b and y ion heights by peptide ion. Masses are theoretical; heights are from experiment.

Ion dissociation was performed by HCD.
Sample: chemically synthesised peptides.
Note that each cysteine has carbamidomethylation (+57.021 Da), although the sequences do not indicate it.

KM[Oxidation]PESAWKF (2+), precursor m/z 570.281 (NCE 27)
166.086  8 <y(1)> / 276.138  38 <b(2)> / 294.181  31 <y(2)> / 432.716  2 <y(7)++> / 480.261  8 <y(3)> /
487.742  7 <b(8)++> / 502.233  6 <b(4)> / 506.234  11 <y(8)++> / 551.298  2 <y(4)> / 589.265  2 <b(5)> /
638.330  5 <y(5)> / 660.302  24 <b(6)> / 846.381  86 <b(7)> / 864.425  100 <y(7)> / 974.476  5 <b(8)> /
1011.460  20 <y(8)>

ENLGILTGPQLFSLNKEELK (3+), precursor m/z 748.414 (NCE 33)
147.113  47 <y(1)> / 244.093  100 <b(2)> / 260.197  38 <y(2)> / 357.177  20 <b(3)> / 414.198  12 <b(4)> /
518.282  10 <y(4)> / 527.282  10 <b(5)> / 646.377  14 <y(5)> / 723.404  60 <y(12)++> / 751.914  99 <y(13)++> /
760.420  21 <y(6)> / 802.438  100 <y(14)++> / 858.980  97 <y(15)++> / 873.504  11 <y(7)> / 944.033  43 <y(17)++> /
960.536  48 <y(8)> / 992.523  21 <b(18)++> / 1000.575  15 <y(18)++> / 1107.604  62 <y(9)> / 1220.688  21 <y(10)> /
1502.821  12 <y(13)>

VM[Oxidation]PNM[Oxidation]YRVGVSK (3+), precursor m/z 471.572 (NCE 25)
147.113  1 <y(1)> / 234.145  1 <y(2)> / 247.111  11 <b(2)> / 390.235  1 <y(4)> / 404.737  1 <y(7)++> /
478.255  1 <y(8)++> / 489.303  1 <y(5)> / 535.277  2 <y(9)++> / 540.752  1 <b(9)++> / 583.803  100 <y(10)++> /
633.802  1 <b(11)++> / 657.321  5 <y(11)++> / 808.468  1 <y(7)> / 955.503  1 <y(8)> / 1069.546  1 <y(9)>

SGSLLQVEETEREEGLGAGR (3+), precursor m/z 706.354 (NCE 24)
145.061  4 <b(2)> / 232.093  12 <b(3)> / 345.177  15 <b(4)> / 360.199  3 <y(4)> / 458.261  14 <b(5)> /
472.749  3 <y(9)++> / 530.305  6 <y(6)> / 587.794  9 <y(11)++> / 652.315  16 <y(12)++> / 665.336  4 <b(12)++> /
685.388  4 <b(7)> / 716.837  43 <y(13)++> / 766.371  52 <y(14)++> / 794.378  4 <b(14)++> / 822.889  5 <b(15)++> /
830.400  100 <y(15)++> / 886.942  52 <y(16)++> / 943.484  10 <y(17)++> / 987.000  7 <y(18)++>

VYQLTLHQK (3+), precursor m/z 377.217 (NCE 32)
147.113  36 <y(1)> / 263.139  12 <b(2)> / 275.171  37 <y(2)> / 313.685  12 <y(5)++> / 370.227  12 <y(6)++> /
391.198  4 <b(3)> / 412.230  92 <y(3)> / 434.256  8 <y(7)++> / 515.788  10 <y(8)++> / 525.314  42 <y(4)> /
626.362  86 <y(5)> / 739.446  100 <y(6)> / 867.505  9 <y(7)>

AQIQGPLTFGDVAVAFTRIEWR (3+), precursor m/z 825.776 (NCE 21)
175.119  7 <y(1)> / 200.103  100 <b(2)> / 313.187  47 <b(3)> / 441.246  30 <b(4)> / 498.267  20 <b(5)> /
759.426  20 <y(5)> / 760.404  50 <y(13)++> / 833.939  13 <y(14)++> / 884.462  10 <y(15)++> / 989.531  42 <y(17)++> /
1018.042  66 <y(18)++> / 1082.071  37 <y(19)++>

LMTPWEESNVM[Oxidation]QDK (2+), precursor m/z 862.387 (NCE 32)
147.113  9 <y(1)> / 245.132  68 <b(2)> / 262.140  14 <y(2)> / 346.180  22 <b(3)> / 390.198  14 <y(3)> /
537.234  34 <y(4)> / 636.302  11 <y(5)> / 641.274  10 <y(10)++> / 689.801  100 <y(11)++> / 740.325  35 <y(12)++> /
750.345  11 <y(6)> / 758.354  1 <b(6)> / 837.377  35 <y(7)> / 966.420  42 <y(8)> / 1095.462  57 <y(9)> /
1281.542  27 <y(10)> / 1378.594  40 <y(11)> / 1479.642  6 <y(12)>

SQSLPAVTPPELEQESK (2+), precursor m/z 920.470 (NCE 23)
216.098  15 <b(2)> / 234.145  2 <y(2)> / 303.130  17 <b(3)> / 363.187  2 <y(3)> / 416.214  31 <b(4)> /
491.246  2 <y(4)> / 513.267  1 <b(5)> / 528.764  1 <y(9)++> / 579.288  1 <y(10)++> / 584.304  8 <b(6)> /
620.289  2 <y(5)> / 683.372  31 <b(7)> / 712.867  99 <y(13)++> / 733.373  2 <y(6)> / 769.409  13 <y(14)++> /
784.420  32 <b(8)> / 812.925  6 <y(15)++> / 881.473  1 <b(9)> / 959.468  3 <y(8)> / 1056.521  98 <y(9)> /
1107.568  1 <b(11)> / 1157.568  68 <y(10)> / 1220.652  1 <b(12)> / 1256.637  11 <y(11)> / 1327.674  5 <y(12)> /
1424.727  100 <y(13)> / 1477.753  1 <b(14)> / 1606.796  1 <b(15)> / 1624.843  2 <y(15)>